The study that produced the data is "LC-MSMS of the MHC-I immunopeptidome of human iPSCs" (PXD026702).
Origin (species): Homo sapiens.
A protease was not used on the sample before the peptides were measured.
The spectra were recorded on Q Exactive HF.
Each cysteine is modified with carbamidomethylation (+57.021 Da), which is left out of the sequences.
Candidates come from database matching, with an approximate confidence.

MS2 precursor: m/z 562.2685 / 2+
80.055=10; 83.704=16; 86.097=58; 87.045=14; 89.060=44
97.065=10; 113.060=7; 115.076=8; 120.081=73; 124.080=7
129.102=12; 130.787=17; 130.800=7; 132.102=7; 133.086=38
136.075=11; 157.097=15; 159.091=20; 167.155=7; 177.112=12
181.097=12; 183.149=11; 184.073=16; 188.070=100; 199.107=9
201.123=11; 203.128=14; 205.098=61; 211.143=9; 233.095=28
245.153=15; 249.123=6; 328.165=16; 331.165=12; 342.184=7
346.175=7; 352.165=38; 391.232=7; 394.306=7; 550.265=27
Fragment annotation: 205.098 y1, 352.165 y2, 550.265 y4, 233.095 b2, 328.165 internal-PTF-18, 342.184 internal-MPL, 346.175 internal-PTF, 86.097 L/I immonium, 120.081 F immonium, 159.091 W immonium
Peptide candidates:
* TMMPLPTFW: 99%
PTMs: none
Theoretical neutral mass: 1122.5242 Da
Cleavages seen: 4 of 8
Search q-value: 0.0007
Observed mass: 1122.522 Da
Order not fixed by the main ion series: T1-M2, M3-L5, P6-T7